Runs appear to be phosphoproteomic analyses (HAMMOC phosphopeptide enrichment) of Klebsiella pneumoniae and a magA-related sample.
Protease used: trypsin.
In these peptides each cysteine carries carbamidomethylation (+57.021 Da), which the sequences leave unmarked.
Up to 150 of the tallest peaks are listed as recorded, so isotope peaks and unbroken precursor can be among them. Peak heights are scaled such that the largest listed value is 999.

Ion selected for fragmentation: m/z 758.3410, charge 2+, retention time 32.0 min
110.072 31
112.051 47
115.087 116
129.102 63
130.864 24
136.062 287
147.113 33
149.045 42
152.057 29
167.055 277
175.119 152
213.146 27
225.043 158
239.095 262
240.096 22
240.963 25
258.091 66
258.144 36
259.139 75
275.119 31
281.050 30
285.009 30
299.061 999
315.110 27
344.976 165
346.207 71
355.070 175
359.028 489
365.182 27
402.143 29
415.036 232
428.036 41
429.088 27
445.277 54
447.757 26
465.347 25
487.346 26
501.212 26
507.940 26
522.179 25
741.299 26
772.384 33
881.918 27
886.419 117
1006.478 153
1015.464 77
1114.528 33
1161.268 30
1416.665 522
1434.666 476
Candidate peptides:
* SGPCVEGGPDDVAQK: 0.90
Modifications: only the fixed ones
Formula: C61H98N18O25S
Theoretical neutral mass: 1514.6671 Da
Error: +0.2 ppm
Backbone bonds with an ion: 7 of 14
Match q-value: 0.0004
Precursor neutral mass: 1514.667 Da
Peaks accounted for:
m/z 886.419: y9
m/z 1015.464: y10
m/z 346.207: y3
m/z 129.102: y1-H2O
m/z 445.277: y4
m/z 258.144: y2-NH3
m/z 1114.528: y11
m/z 772.384: y7
m/z 147.113: y1
m/z 402.143: b4
m/z 501.212: b5